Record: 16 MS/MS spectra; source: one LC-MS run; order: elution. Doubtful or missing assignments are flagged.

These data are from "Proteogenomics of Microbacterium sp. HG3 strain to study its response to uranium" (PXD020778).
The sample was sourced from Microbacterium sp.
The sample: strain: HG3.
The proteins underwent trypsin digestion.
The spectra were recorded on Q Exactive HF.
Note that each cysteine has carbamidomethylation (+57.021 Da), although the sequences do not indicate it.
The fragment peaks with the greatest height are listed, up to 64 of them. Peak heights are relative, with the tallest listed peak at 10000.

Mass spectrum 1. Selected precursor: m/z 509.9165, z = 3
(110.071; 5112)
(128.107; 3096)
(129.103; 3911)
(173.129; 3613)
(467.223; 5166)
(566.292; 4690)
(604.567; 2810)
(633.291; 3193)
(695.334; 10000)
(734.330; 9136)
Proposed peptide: HTIDVEVTDDAGQK 0.90
Mods: none
Theoretical neutral mass: 1526.7213 Da
Precursor mass error: +4.2 ppm
Fragment matches:
* 110.071 = immonium H
* 129.103 = y(1)-H2O
* 467.223 = b(4)
* 566.292 = b(5)
* 695.334 = b(6)
* 734.330 = y(7)

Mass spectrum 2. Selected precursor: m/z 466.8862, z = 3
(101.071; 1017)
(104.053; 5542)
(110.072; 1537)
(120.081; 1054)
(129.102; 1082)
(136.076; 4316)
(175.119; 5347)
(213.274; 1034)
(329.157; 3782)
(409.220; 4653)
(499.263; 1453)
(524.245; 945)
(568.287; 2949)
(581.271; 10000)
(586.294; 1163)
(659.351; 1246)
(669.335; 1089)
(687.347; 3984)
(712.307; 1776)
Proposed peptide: RGDIGSTMGDYAR 0.99
Mods: none
Theoretical neutral mass: 1397.6358 Da
Precursor mass error: +0.7 ppm
Fragment matches:
* 104.053 = immonium M
* 136.076 = immonium Y
* 175.119 = y(1)
* 329.157 = b(3)
* 409.220 = y(3)
* 499.263 = b(5)
* 524.245 = y(4)
* 568.287 = b(6)-H2O
* 581.271 = y(5)
* 586.294 = b(6)
* 659.351 = a(7)
* 669.335 = b(7)-H2O
* 687.347 = b(7)
* 712.307 = y(6)

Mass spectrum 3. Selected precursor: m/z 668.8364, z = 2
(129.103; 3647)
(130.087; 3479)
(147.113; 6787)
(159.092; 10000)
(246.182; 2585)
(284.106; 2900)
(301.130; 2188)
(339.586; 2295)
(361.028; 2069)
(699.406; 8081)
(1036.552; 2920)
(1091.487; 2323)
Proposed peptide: WNAEHPDIQVK 0.90
Mods: none
Theoretical neutral mass: 1335.6571 Da
Precursor mass error: +0.8 ppm
Fragment matches:
* 129.103 = y(1)-H2O
* 130.087 = y(1)-NH3
* 147.113 = y(1)
* 159.092 = immonium W
* 246.182 = y(2)
* 284.106 = b(2)-NH3
* 301.130 = b(2)
* 699.406 = y(6)
* 1036.552 = y(9)
* 1091.487 = b(9)

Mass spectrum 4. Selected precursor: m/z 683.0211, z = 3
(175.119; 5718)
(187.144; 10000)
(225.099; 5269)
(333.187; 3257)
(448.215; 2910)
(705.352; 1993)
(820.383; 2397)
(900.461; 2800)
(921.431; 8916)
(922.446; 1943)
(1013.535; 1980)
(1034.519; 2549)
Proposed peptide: TISHTVGGFILTDEKDASR 0.90
Mods: none
Theoretical neutral mass: 2046.0382 Da
Precursor mass error: +1.6 ppm
Fragment matches:
* 175.119 = y(1)
* 187.144 = a(2)
* 225.099 = internal SH
* 333.187 = y(3)
* 448.215 = y(4)
* 705.352 = y(6)
* 820.383 = y(7)
* 900.461 = b(9)
* 921.431 = y(8)
* 1013.535 = b(10)
* 1034.519 = y(9)

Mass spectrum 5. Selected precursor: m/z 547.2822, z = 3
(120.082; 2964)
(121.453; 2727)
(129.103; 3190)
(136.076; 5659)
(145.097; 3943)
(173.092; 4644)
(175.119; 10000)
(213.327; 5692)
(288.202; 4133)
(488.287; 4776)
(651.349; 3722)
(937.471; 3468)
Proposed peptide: ATSGTATIGGTAYAELR 0.50; or ATSGTATIGGATYAELR 0.40
More than one peptide fits the precursor and some of the fragments.
Fragment matches (top candidate):
* 136.076 = immonium Y
* 145.097 = a(2)
* 173.092 = b(2)
* 175.119 = y(1)
* 288.202 = y(2)
* 488.287 = y(4)
* 651.349 = y(5)
* 937.471 = y(9)

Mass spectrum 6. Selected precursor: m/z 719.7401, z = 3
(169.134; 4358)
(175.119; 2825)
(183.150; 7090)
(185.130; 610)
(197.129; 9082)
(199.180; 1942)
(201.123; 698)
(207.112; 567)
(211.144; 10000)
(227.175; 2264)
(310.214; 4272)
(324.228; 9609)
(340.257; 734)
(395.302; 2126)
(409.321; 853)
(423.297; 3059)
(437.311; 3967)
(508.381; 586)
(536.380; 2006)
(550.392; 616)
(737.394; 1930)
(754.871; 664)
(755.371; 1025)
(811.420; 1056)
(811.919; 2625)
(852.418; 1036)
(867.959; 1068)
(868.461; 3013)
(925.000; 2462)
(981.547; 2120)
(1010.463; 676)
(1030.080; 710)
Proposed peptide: VPLLLIAGEKDRDAGTVSFR 0.90
Mods: none
Theoretical neutral mass: 2156.1954 Da
Precursor mass error: +1.4 ppm
Fragment matches:
* 169.134 = a(2)
* 175.119 = y(1)
* 197.129 = b(2)
* 310.214 = b(3)
* 324.228 = internal PLL
* 340.257 = internal LLL
* 395.302 = a(4)
* 423.297 = b(4)
* 437.311 = internal PLLL
* 536.380 = b(5)
* 737.394 = y(7)
* 754.871 = y(14)++
* 755.371 = y(14)++ 13C
* 811.420 = y(15)++
* 852.418 = y(8)
* 867.959 = y(16)++

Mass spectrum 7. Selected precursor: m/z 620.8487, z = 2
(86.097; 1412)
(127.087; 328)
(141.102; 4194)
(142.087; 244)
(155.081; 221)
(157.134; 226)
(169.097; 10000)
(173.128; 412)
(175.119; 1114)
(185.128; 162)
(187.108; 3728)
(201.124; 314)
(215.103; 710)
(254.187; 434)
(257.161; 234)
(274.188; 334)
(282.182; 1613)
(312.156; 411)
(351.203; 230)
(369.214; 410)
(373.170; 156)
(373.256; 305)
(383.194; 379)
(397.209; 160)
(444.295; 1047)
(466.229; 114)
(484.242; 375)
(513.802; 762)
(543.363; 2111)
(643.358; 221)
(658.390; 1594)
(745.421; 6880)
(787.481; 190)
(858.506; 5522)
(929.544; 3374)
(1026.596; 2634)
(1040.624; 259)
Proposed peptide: DVPAISDVAVVR 0.99
Mods: none
Theoretical neutral mass: 1239.6823 Da
Precursor mass error: +0.4 ppm
Fragment matches:
* 86.097 = immonium L/I
* 141.102 = internal PA-CO
* 157.134 = internal AI-CO
* 169.097 = internal PA
* 173.128 = internal IS-CO
* 175.119 = y(1)
* 185.128 = internal AI
* 187.108 = a(2)
* 201.124 = internal IS
* 215.103 = b(2)
* 257.161 = y(2)-NH3
* 274.188 = y(2)
* 282.182 = internal PAI
* 312.156 = b(3)
* 369.214 = internal PAIS
* 373.170 = internal SDVA
* 373.256 = y(3)
* 383.194 = b(4)
* 444.295 = y(4)
* 484.242 = internal PAISD
* 513.802 = y(10)++
* 543.363 = y(5)
* 658.390 = y(6)
* 745.421 = y(7)
* 858.506 = y(8)
* 929.544 = y(9)
* 1026.596 = y(10)

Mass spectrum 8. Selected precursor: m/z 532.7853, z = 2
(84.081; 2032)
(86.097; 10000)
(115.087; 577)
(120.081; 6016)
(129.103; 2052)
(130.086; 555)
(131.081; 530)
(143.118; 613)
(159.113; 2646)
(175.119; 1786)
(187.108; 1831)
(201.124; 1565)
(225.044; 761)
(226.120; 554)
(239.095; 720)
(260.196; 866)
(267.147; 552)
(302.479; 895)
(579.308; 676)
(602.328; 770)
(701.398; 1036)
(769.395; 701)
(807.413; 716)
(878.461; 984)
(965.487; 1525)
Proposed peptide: VSADLFGDLK 0.99
Mods: none
Theoretical neutral mass: 1063.5550 Da
Precursor mass error: +1.0 ppm
Fragment matches:
* 84.081 = immonium K-NH3
* 86.097 = immonium L/I
* 120.081 = immonium F
* 129.103 = y(1)-H2O
* 130.086 = y(1)-NH3
* 159.113 = a(2)
* 187.108 = b(2)
* 260.196 = y(2)
* 579.308 = y(5)
* 807.413 = y(7)
* 878.461 = y(8)
* 965.487 = y(9)

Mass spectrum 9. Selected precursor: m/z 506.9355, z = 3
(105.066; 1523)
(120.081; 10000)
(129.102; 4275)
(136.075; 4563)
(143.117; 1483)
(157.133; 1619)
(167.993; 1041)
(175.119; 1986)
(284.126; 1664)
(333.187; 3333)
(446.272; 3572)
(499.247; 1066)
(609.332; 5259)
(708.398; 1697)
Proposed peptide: SQPEGAAGIVYALSR 0.90
Mods: none
Theoretical neutral mass: 1517.7838 Da
Precursor mass error: +0.6 ppm
Fragment matches:
* 136.075 = immonium Y
* 175.119 = y(1)
* 284.126 = internal PEG
* 446.272 = y(4)
* 609.332 = y(5)
* 708.398 = y(6)

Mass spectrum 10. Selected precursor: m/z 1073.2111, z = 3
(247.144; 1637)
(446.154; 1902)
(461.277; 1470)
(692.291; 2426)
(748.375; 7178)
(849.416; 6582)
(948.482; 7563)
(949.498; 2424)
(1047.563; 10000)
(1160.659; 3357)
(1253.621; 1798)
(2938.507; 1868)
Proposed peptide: VFTDNDPEASTRPLAQSDIIVVTPYNAQR 0.90
Mods: none
Theoretical neutral mass: 3216.6051 Da
Precursor mass error: +2.0 ppm
Fragment matches:
* 247.144 = b(2)
* 446.154 = internal TDND
* 692.291 = b(6)
* 748.375 = y(6)
* 849.416 = y(7)
* 948.482 = y(8)
* 1047.563 = y(9)
* 1160.659 = y(10)

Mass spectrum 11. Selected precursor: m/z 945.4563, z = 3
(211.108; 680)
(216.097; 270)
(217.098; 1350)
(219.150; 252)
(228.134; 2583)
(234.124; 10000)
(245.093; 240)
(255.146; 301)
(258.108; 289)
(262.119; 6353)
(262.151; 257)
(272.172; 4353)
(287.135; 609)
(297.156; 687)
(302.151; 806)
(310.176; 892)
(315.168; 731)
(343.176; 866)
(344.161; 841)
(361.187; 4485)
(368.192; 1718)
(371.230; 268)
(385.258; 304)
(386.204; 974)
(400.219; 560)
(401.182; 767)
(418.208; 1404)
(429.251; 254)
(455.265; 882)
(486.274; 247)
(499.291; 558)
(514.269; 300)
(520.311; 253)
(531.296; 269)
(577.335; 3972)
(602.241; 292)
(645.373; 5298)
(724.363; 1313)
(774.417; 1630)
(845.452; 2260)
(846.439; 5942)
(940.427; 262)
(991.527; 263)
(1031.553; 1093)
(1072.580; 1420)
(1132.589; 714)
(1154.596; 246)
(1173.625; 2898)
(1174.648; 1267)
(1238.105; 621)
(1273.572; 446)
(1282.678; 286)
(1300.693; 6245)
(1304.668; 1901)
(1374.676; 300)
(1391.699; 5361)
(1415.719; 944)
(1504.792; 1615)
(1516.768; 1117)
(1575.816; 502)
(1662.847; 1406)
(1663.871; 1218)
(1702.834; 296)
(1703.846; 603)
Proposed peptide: NFVGLADGTQEWTDPATGKPGDGPLYK 0.99
Mods: none
Theoretical neutral mass: 2833.3559 Da
Precursor mass error: -3.1 ppm
Fragment matches:
* 234.124 = a(2)
* 245.093 = b(2)-NH3
* 258.108 = internal QE
* 262.119 = b(2)
* 287.135 = internal GTQ
* 310.176 = y(2)
* 343.176 = b(3)-H2O
* 344.161 = b(3)-NH3
* 361.187 = b(3)
* 401.182 = b(4)-NH3
* 418.208 = b(4)
* 455.265 = internal PATGK
* 514.269 = b(5)-NH3
* 520.311 = y(4)
* 531.296 = b(5)
* 577.335 = y(5)
* 846.439 = y(8)
* 1031.553 = y(10)
* 1132.589 = y(11)
* 1282.678 = y(13)-H2O
* 1300.693 = y(13)
* 1415.719 = y(14)
* 1516.768 = y(15)
* 1702.834 = y(16)
* 1703.846 = y(16) 13C
Likely co-fragmented peptide: VQSAISMTQVAEPYIPR [z=2] - b(2) 228.134, y(2) 272.172, b(3) 315.168, y(3) 385.258, b(4) 386.204, b(5) 499.291, y(5) 645.373, y(6) 774.417, y(7) 845.452, y(9) 1072.580, y(10) 1173.625, y(11) 1304.668, y(12) 1391.699, y(13) 1504.792, y(14) 1575.816, y(15) 1662.847

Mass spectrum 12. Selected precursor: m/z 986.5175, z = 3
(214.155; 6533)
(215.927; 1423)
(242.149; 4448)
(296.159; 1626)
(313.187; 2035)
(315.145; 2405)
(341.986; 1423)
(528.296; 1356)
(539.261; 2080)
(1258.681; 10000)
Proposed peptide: QLAGWISEGAVTVSYHPVALLTASSNGTK 0.60
Fragment matches:
* 214.155 = a(2)
* 242.149 = b(2)
* 296.159 = b(3)-NH3
* 313.187 = b(3)
* 315.145 = internal AGW
* 539.261 = b(5)-NH3
* 1258.681 = y(13)

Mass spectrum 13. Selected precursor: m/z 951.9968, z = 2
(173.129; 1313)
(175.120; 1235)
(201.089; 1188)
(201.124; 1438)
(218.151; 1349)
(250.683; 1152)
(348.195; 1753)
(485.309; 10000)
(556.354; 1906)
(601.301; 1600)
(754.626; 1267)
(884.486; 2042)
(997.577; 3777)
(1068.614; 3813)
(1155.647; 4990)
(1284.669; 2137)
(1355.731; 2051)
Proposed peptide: SLFAEAESALEAQAPAVAK 0.99
Mods: none
Theoretical neutral mass: 1901.9735 Da
Precursor mass error: +2.9 ppm
Fragment matches:
* 173.129 = a(2)
* 201.089 = internal AE
* 201.124 = b(2)
* 218.151 = y(2)
* 348.195 = b(3)
* 485.309 = y(5)
* 556.354 = y(6)
* 601.301 = b(6)-H2O
* 884.486 = y(9)
* 997.577 = y(10)
* 1068.614 = y(11)
* 1155.647 = y(12)
* 1284.669 = y(13)
* 1355.731 = y(14)

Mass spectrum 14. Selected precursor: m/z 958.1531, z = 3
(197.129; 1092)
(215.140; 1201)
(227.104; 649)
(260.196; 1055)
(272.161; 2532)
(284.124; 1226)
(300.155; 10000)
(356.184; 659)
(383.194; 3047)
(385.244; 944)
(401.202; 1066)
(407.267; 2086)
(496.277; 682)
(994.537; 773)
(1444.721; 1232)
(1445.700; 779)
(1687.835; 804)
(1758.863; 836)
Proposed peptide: IGELTGPEGIFASGVGQHQMWAAQFIK 0.90
Mods: none
Theoretical neutral mass: 2871.4378 Da
Precursor mass error: -0.1 ppm
Fragment matches:
* 197.129 = internal LT-H2O
* 215.140 = internal LT
* 227.104 = internal PE
* 260.196 = y(2)
* 272.161 = a(3)
* 284.124 = internal GPE
* 300.155 = b(3)
* 401.202 = internal GELT
* 407.267 = y(3)
* 496.277 = b(5)-H2O
* 994.537 = y(8)
* 1444.721 = y(12)
* 1687.835 = y(15)
* 1758.863 = y(16)

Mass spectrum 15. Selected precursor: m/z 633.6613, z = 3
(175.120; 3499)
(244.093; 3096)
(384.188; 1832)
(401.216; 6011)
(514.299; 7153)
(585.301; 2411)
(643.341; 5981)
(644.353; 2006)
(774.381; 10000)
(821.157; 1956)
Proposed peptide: QTVQQIADQLMELPER 0.90
Mods: none
Theoretical neutral mass: 1897.9568 Da
Precursor mass error: +2.8 ppm
Fragment matches:
* 175.120 = y(1)
* 244.093 = internal DQ
* 384.188 = y(3)-NH3
* 401.216 = y(3)
* 514.299 = y(4)
* 585.301 = b(5)
* 643.341 = y(5)
* 774.381 = y(6)

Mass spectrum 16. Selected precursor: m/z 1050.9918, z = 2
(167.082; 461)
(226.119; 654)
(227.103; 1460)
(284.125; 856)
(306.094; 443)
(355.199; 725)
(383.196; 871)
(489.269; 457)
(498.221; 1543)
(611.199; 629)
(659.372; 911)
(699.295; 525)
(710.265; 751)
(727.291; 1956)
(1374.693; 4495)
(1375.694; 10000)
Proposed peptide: DDNPEGVPQEVFDGIEAAAK 0.60
Fragment matches:
* 284.125 = internal PEG
* 383.196 = internal PEGV
* 489.269 = y(5)
* 611.199 = b(6)-NH3
* 659.372 = y(7)
* 699.295 = a(7)
* 710.265 = b(7)-NH3
* 727.291 = b(7)
* 1374.693 = y(13)